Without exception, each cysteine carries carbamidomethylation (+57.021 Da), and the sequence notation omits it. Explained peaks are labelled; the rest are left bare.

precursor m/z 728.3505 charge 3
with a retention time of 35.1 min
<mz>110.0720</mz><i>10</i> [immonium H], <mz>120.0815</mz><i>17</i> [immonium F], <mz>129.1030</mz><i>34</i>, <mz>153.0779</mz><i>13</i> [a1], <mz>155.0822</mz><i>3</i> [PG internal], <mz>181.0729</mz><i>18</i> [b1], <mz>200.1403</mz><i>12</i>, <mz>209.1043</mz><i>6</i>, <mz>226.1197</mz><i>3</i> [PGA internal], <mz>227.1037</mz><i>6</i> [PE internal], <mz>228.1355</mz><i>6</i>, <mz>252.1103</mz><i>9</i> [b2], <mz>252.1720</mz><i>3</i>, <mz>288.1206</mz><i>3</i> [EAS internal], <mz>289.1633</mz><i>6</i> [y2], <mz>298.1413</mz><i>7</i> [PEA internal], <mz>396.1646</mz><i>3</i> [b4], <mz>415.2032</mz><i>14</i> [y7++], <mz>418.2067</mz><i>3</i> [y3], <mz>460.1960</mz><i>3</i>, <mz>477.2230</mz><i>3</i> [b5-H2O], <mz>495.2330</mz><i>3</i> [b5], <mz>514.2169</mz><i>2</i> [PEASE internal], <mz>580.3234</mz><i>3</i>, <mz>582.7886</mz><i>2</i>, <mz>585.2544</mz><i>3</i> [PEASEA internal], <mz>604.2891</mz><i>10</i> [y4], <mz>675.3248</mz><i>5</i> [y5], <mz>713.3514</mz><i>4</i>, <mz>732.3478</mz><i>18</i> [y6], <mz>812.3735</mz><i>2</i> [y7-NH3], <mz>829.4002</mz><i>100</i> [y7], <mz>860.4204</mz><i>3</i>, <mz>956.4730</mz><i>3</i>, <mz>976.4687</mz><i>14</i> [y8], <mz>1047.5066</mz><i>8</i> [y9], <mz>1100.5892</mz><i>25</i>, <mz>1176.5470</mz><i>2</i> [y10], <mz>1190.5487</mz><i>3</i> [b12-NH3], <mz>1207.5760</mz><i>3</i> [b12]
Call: (+43.01)-HAGSVKPEASEAFPGAWENR (99%)
Chemical formula: C95H139N29O31; Theoretical neutral mass: 2182.0192 Da; Explained intensity: 74%; Source protein: Apolipoprotein B receptor (APOBR, Q0VD83); Residues: 608-627; Organism: Homo sapiens

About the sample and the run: The biological source of the sample is Homo sapiens. Experimental condition: clinical group: histologically normal; time: adult; material: monocytes; extract: basic reversed-phase peptide fractionation; method: basic reversed-phase fractionation, LTQ Orbitrap Velos; fraction: 15. The peptides result from digestion with trypsin. Fragmentation by HCD.